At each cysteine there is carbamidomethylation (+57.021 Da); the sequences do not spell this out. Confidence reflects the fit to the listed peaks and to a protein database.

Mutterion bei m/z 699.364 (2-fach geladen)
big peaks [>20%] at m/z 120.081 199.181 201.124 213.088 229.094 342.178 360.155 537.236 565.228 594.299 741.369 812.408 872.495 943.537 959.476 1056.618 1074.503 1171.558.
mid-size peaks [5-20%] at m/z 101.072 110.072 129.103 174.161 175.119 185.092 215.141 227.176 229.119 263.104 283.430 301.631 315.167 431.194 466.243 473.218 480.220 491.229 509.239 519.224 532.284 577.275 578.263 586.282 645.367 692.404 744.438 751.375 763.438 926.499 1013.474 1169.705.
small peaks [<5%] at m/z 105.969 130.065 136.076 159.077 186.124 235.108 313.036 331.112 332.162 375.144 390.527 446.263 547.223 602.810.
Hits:
  IIPDFAFQSFGR	high, 99%
Mods: none
Theoretical neutral mass: 1396.7139 Da
Bond coverage: 8 of 11
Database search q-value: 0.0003
Taxon: Xenopus laevis
What each peak is:
Q immonium	101.072
F immonium	120.081
y(1)	175.119
a(2)	199.181
b(2)	227.176
internal PDF	360.155
internal PDFA	431.194
y(4)	466.243
y(5)-NH3	577.275
internal PDFAF	578.263
y(10)^2+	586.282
y(5)	594.299
y(6)	741.369
y(7)	812.408
y(8)	959.476
y(9)	1074.503
y(10)	1171.558

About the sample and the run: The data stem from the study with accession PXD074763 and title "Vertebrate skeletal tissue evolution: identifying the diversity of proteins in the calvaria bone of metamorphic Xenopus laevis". Organism of origin: Xenopus laevis. Sample conditions: material: calvaria bone (frontoparietal); time: stage NF60 (metamorphic tadpole). Proteins were cut into peptides with trypsin. The mass spectrometer used for acquisition was Q Exactive HF-X. These are deconvoluted peaks, so an ion of higher charge, the precursor included, can appear at its 1+ m/z.